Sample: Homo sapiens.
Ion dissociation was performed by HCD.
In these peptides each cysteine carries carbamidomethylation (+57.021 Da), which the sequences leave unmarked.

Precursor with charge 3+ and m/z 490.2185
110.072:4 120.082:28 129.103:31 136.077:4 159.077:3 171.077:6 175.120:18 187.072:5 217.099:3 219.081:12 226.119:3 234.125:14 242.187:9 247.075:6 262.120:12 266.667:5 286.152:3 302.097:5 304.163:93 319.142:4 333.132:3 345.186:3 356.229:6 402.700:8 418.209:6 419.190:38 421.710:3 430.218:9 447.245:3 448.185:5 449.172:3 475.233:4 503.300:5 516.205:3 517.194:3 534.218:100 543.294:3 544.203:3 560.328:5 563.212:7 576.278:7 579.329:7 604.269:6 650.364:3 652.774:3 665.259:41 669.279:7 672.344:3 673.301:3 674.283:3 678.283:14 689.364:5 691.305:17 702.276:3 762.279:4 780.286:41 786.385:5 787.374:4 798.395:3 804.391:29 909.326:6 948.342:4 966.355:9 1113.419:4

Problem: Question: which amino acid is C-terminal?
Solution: Arginine, written R.

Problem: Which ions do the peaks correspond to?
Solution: y4 at 534.22, y2 at 304.16, y5 at 665.26, y6 at 780.29, y3 at 419.19, b7 at 804.39, immonium F at 120.08, y1 at 175.12, internal NF-CO at 234.13, y11²⁺ at 678.28, internal DM-CO at 219.08, internal NF at 262.12, b2 at 242.19, y8 at 966.36, b7²⁺ at 402.70, y11-H2O²⁺ at 669.28, b3 at 356.23, internal DM at 247.08, y7 at 909.33, b6 at 689.36, internal NFGE at 448.19, internal GED at 302.10, internal GE at 187.07, b7-H2O at 786.39, b4 at 503.30, y6-H2O at 762.28, y8-H2O at 948.34, y9 at 1113.42, internal NFG at 319.14, y2-H2O at 286.15, y5²⁺ at 333.13, y4-NH3 at 517.19, b5-NH3 at 543.29, internal GE-CO at 159.08, b6²⁺ at 345.19, b6-NH3 at 672.34, y4-H2O at 516.21

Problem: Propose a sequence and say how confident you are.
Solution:
1. IKNFGEDMDDER: 99%

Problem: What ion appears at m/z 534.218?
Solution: The signal at m/z 534.218 is annotated y4: the last 4 residues (DDER), charge 1+.

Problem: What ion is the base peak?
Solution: The peak at m/z 534.218 comes from y4, that is, the last 4 residues (DDER), charge 1+.